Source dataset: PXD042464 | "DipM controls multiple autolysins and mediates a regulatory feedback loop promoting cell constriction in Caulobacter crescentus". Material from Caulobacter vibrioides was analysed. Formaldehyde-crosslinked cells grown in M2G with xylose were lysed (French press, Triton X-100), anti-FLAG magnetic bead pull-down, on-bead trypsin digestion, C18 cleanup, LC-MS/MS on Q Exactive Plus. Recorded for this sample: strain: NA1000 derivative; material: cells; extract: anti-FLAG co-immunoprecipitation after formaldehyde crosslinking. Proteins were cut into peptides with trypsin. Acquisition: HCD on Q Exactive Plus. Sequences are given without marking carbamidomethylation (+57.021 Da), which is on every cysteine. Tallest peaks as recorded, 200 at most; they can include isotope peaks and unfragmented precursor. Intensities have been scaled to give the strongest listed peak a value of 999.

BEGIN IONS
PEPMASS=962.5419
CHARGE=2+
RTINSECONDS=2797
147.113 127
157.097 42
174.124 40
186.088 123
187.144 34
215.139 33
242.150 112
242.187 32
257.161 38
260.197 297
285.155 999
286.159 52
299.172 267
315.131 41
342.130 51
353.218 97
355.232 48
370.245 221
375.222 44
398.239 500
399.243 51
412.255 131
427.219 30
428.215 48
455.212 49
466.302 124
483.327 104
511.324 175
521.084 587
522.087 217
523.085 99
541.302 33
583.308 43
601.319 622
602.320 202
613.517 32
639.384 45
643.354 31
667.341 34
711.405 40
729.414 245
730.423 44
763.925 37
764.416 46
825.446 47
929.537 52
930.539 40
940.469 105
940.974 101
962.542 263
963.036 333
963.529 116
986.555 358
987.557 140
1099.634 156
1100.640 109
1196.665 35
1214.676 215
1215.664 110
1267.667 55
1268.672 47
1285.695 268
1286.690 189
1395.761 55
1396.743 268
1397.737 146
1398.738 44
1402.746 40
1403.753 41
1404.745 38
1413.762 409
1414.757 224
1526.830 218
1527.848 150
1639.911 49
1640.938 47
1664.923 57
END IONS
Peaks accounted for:
147.113	y1
260.197	y2
375.222	y3
601.319	y5
729.414	y6
929.537	y8
986.555	y9
1099.634	y10
1214.676	y11
1285.695	y12
643.354	y12++
1413.762	y13
1526.830	y14
763.925	y14++
1639.911	y15
157.097	b2
285.155	b3
398.239	b4
511.324	b5
639.384	b6
825.446	b8
242.187	y2-H2O
583.308	y5-H2O
711.405	y6-H2O
1196.665	y11-H2O
1395.761	y13-H2O
1396.743	y13-NH3
257.161	a3
370.245	a4
483.327	a5
962.542	parent++
186.088	internal GQ
242.150	internal QL
299.172	internal GQL
315.131	internal QAD
342.130	internal PED
355.232	internal QLI
412.255	internal GQLI
428.215	internal IQAD
455.212	internal PEDL
286.159	b3 isotope
399.243	b4 isotope
602.320	y5 isotope
730.423	y6 isotope
930.539	y8 isotope
963.036	parent++ isotope
987.557	y9 isotope
1100.640	y10 isotope
1286.690	y12 isotope
1397.737	y13-NH3 isotope
1398.738	y13-NH3 2nd isotope
1414.757	y13 isotope
Peptide candidates: {"VGQLIQADIGSIKPEDLK": 0.99}
Modified residues: none
Chemical formula: C85H146N22O28
Mass error: +0.8 ppm
Share of listed intensity explained: 79%
Bonds covered: 14 of 17
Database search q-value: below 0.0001
Protein match: Glucan 1,4-beta-glucosidase (CCNA_00839, A0A0H3C7X7)
Residues the ladder does not order: V1-G2, S11-I12, P14-E15